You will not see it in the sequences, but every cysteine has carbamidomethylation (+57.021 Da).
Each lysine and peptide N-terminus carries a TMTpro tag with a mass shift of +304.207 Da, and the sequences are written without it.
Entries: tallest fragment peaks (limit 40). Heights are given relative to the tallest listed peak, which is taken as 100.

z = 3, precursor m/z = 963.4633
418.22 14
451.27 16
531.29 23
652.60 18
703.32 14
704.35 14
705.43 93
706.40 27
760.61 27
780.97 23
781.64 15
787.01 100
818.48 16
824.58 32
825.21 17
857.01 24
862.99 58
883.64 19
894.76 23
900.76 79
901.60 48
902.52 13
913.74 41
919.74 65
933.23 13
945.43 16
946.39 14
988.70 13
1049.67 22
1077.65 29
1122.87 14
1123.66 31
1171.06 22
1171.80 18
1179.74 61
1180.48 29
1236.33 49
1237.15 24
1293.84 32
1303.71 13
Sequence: ATEVPVSWESFNNGDCFILDLGN
Probability: 90%
Chemical formula: C122[13C]7H191N29[15N]2O42S
Mass error: +0.7 ppm
Share of listed intensity explained: 37%
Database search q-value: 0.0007
What each peak is:
- b4, 705.43
- b18²⁺, 1179.74
- b19²⁺, 1236.33
- b20²⁺, 1293.84
- y10, 1123.66
- b11-H2O²⁺, 760.61
- b4 M+1, 706.40
- y5, 531.29
- b16²⁺, 1049.67
- b13²⁺ or b6-H2O, 883.64
- b9²⁺, 652.60
- b17²⁺, 1122.87
- y4, 418.22
- b9, 1303.71
- b7, 988.70

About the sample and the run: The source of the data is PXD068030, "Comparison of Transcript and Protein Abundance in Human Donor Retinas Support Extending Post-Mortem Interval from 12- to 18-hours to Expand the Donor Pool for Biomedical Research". The sample under study is from Homo sapiens. Conditions of this sample: material: retina (macular punch inferior to fovea); mixed in multiplex: post-mortem interval 12 h and 18 h, 7 donors; fraction: high pH fraction 26% acetonitrile. Protein cleavage by trypsin. Recorded with CID fragmentation (instrument: Orbitrap Eclipse). Fragment tolerance: 0.5 m/z.